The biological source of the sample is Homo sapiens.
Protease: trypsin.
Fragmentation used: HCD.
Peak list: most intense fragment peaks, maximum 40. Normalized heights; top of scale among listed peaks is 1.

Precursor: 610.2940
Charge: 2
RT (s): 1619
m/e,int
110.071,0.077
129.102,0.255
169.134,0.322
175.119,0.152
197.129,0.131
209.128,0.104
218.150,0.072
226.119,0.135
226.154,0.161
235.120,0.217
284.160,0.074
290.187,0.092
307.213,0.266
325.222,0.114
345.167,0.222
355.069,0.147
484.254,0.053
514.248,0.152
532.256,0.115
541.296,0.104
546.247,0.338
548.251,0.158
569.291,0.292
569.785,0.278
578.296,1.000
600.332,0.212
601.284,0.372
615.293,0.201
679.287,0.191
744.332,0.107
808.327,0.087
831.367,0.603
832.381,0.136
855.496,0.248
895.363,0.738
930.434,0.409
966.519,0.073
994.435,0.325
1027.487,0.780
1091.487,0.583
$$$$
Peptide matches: {"KPVSEMPM[Oxidation]ER": "60%", "KPVSEM[Oxidation]PMER": "35%"}
Too few site-determining ions to place the modification firmly.
Protein match: Ephrin-B3 (EFNB3, Q15768)
Position in protein: 179-188
Labelled peaks for the first candidate: 578.30 [precursor-CH4SO²⁺] | 1027.49 [y9-CH4SO] | 895.36 [y7] | 831.37 [y7-CH4SO] | 1091.49 [y9] | 930.43 [y8-CH4SO] | 601.28 [precursor-H2O²⁺] | 546.25 [y9²⁺] | 994.44 [y8] | 307.21 [b3-H2O] | 615.29 [y5-CH4SO] | 679.29 [y5] | 226.15 [b2] | 548.25 [y4] | 514.25 [y9-CH4SO²⁺] | 175.12 [y1] | 325.22 [b3] | 744.33 [y6-CH4SO] | 541.30 [b5] | 209.13 [b2-NH3] | 808.33 [y6] | 284.16 [int(PVS)] | 484.25 [y4-CH4SO]